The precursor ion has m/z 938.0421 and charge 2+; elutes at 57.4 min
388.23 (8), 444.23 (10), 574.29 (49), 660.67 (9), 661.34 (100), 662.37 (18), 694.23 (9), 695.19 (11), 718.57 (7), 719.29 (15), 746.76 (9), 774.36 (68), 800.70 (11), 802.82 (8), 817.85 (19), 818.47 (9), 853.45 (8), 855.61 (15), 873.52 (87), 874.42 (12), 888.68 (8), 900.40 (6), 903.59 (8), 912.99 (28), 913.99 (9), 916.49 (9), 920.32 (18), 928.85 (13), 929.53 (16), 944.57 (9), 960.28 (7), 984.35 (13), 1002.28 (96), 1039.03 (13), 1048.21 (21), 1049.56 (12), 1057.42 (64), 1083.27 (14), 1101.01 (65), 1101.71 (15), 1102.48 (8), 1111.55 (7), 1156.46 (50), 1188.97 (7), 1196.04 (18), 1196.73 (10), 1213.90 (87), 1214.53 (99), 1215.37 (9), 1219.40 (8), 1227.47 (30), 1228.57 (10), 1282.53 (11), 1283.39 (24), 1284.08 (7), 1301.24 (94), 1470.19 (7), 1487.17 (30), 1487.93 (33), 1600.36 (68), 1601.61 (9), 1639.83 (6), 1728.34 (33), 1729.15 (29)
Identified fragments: 388.23: y(4), 574.29: y(6) +DA, 661.34: y(7) +S, 774.36: y(8) +L, 873.52: y(9) +V, 944.57: y(10) +A, 1057.42: y(11) +L, 1156.46: y(12) +V, 1227.47: y(13) +A, 719.29: b(7), 818.47: b(8) +V, 1002.28: b(10) +LA, 1101.71: b(11) +V, 1214.53: b(12) +L, 1487.93: b(15) +SDA, 984.35: b(10)-H2O, 1196.73: b(12)-H2O, 1639.83: b(17)-H2O, 928.85: p-H2O^2, 662.37: y(7) M+1, 874.42: y(9) M+1, 1215.37: b(12) M+1, 1228.57: y(13) M+1
Assignment: AYTAQIAVLAVLSDALGAK (confident)
Modifications: none
Calculated mass: 1874.0513 Da
Mass error: +9.8 ppm
Intensity explained: 51%
Bonds covered: 9 of 18
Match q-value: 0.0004
Protein: Glutamine--fructose-6-phosphate aminotransferase [isomerizing] (glmS, A0A2T5INW7)
Position in protein: 403-421
Species: Trichococcus patagoniensis
Order not shown by the fragments: A1-I6, D14-A15, L16-K19

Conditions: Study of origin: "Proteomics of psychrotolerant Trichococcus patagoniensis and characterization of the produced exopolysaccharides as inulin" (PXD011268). Derived from Trichococcus patagoniensis. Recorded for this sample: strain: DSM 18806T; material: cells; treatment: growth at 0 °C; extract: French press lysate, in-gel tryptic digest; fraction: gel slice b. Proteolytic enzyme: trypsin. For these measurements the instrument was LTQ Orbitrap and fragmentation was done by CID. Fragment tolerance: 0.5 m/z.